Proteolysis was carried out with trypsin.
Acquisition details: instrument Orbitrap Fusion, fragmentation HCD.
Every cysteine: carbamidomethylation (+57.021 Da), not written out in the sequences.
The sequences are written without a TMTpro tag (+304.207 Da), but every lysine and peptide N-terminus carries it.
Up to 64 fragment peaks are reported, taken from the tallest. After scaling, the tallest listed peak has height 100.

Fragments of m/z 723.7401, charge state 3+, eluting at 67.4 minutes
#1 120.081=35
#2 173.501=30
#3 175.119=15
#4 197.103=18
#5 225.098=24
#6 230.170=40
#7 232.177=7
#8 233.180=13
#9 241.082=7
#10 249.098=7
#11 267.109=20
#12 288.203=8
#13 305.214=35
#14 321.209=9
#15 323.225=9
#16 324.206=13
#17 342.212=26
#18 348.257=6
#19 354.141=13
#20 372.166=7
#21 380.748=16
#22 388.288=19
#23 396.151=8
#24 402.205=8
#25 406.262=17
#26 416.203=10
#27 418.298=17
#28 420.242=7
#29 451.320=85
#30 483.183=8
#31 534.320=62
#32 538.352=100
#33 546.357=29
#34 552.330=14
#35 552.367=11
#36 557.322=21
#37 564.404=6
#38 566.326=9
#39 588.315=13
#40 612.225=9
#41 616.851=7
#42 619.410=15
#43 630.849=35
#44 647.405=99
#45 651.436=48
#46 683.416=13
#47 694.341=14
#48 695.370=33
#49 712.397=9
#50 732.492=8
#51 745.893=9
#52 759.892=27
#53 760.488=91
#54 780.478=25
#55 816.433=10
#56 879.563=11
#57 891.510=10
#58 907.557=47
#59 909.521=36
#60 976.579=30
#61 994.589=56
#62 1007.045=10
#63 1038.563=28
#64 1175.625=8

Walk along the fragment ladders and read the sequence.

The precursor's neutral mass is 2168.198 Da, given m/z 723.7401 and charge 3+.

With water plus a proton (19.018) as the starting point, the y ladder from the C-terminus reads:
y1 451.320: +432.302 = K(+304.21)
y2 538.352: +87.032 = S
y3 651.436: +113.084 = L/I
y4 780.478: +129.042 = E
y5 909.521: +129.043 = E
y6 1038.563: +129.042 = E
y7 1175.625: +137.062 = H
Whole peptide (MH+) minus the last y ion: 993.58 = a stretch of undetermined residues

With a proton (1.007) as the starting point, the b ladder from the N-terminus reads:
b1 406.262: +405.255 = T with the terminal +304.21
b2 534.320: +128.058 = Q
b3 647.405: +113.085 = L/I
b4 760.488: +113.083 = L/I
b5 907.557: +147.069 = F
b6 994.589: +87.032 = S

Matched to TQLLFSHEEELSK, 2168.197 Da calc. Telling L from I takes more than these masses.

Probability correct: 99%
Peak annotations:
mz,ion
120.081,imm F
197.103,int SH-28
225.098,int SH
249.098,int HE-18
267.109,int HE
305.214,tag ion
354.141,int SHE
372.166,int FSH
396.151,int HEE
406.262,b1
451.320,y1
483.183,int SHEE
534.320,b2
538.352,y2
557.322,b7-18^2
566.326,b7^2
588.315,y7^2
619.410,a3
630.849,b8^2
647.405,b3
651.436,y3
695.370,b9^2
732.492,a4
759.892,b10^2
760.488,b4
780.478,y4
816.433,b11^2
879.563,a5
891.510,y5-18
907.557,b5
909.521,y5
976.579,b6-18
994.589,b6
1038.563,y6
1175.625,y7